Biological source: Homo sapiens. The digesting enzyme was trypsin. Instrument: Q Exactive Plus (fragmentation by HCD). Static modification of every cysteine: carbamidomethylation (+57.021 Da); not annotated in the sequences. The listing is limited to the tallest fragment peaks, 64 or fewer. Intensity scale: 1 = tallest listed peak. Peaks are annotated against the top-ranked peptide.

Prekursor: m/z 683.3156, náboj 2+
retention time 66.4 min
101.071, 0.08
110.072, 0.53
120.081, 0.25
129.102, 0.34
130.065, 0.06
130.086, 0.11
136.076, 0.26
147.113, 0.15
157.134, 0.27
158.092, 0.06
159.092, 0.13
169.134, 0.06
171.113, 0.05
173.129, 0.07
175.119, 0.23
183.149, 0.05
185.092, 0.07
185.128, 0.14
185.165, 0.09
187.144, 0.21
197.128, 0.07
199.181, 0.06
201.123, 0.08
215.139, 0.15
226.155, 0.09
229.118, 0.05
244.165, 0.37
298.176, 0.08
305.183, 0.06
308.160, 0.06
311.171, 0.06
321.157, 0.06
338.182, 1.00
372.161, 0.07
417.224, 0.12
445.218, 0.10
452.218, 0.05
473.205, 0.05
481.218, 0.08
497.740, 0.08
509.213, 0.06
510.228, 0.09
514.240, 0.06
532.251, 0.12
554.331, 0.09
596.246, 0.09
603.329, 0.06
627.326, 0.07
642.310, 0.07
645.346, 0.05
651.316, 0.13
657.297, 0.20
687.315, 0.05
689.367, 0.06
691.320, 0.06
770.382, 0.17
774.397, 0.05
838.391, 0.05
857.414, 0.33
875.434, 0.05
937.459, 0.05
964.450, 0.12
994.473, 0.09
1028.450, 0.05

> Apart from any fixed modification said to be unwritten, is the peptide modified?
Yes. Mods: cyclisation to pyroglutamate on the N-terminus and oxidation on M3.

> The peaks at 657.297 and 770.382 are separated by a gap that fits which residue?
The interval measures 113.085 and matches leucine or isoleucine (L/I), residue mass 113.084.

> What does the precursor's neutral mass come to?
(m/z − 1.00728) × 2 = 1364.617 Da.

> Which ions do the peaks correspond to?
175.12 y1 +R, 338.18 y2 +Y, 510.23 y4 +GD, 657.30 y5 +F, 770.38 y6 +L, 857.41 y7 +S, 994.47 y8 +H, 497.74 y8²⁺, 372.16 b3 +(pyro)-QLM(ox), 509.21 b4 +H, 596.25 b5 +S, 1028.45 b9, 158.09 y1-NH3, 321.16 y2-NH3, 308.16 b3-CH4SO, 445.22 b4-CH4SO, 532.25 b5-CH4SO, 691.32 b6-H2O, 838.39 b7-H2O, 964.45 b9-CH4SO, 197.13 a2, 481.22 a4, 651.32 precursor-CH4SO²⁺, 173.13 internal-SL-CO, 201.12 internal-SL, 101.07 imm. Q, 110.07 imm. H, 120.08 imm. F, 136.08 imm. Y

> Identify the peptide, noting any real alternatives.
(pyro)-QLM(ox)HSLFGDYR
Certainty: 0.99

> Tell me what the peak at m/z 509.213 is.
mz=509.213; ion=b4; description=the first 4 residues (QLMH), charge 1+

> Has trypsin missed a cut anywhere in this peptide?
No.

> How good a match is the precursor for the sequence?
Calculated m/z 683.3164 implies an error of -1.2 ppm.

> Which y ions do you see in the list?
y1, y2, y4, y5, y6, y7 and y8.